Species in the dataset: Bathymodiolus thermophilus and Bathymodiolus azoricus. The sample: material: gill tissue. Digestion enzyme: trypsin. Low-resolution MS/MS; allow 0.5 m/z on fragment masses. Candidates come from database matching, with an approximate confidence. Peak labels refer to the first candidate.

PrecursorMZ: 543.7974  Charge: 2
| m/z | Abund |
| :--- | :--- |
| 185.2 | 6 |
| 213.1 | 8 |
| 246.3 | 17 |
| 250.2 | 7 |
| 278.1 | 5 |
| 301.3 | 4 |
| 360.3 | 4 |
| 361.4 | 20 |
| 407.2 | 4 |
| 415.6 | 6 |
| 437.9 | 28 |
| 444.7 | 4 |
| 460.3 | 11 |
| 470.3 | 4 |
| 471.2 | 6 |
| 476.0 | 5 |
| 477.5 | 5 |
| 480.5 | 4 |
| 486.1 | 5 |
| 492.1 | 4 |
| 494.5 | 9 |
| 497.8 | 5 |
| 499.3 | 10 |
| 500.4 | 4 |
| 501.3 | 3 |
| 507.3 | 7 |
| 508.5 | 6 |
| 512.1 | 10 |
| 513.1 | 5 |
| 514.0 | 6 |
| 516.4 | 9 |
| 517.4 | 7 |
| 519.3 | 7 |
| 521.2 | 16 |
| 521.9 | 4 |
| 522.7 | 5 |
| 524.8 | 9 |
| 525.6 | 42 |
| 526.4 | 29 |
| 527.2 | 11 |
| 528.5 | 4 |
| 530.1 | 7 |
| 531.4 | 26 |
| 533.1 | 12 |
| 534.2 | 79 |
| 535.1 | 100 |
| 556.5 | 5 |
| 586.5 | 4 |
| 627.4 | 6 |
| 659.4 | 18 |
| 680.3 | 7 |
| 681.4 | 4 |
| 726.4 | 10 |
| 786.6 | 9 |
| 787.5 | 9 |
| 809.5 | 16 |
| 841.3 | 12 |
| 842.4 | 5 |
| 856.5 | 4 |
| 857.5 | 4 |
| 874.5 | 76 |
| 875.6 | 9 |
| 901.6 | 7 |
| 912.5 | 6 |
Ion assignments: 246.3 = y2, 361.4 = y3, 460.3 = y4, 531.4 = y5, 659.4 = y6, 787.5 = y7, 874.5 = y8, 437.9 = y8++, 494.5 = y9++, 213.1 = b2, 556.5 = b5, 627.4 = b6, 726.4 = b7, 841.3 = b8, 912.5 = b9, 856.5 = y8-H2O, 857.5 = y8-NH3, 185.2 = a2, 535.1 = precursor-H2O++, 842.4 = b8 isotope, 875.6 = y8 isotope
Best candidate: VISQQAVDAR
Reliability: 0.99
Molecular formula: C45H79N15O16
Monoisotopic mass: 1085.5829 Da
Share of listed intensity explained: 49%
Bond coverage: 9 of 9
Precursor neutral mass: 1085.580 Da
Order taken from the database: none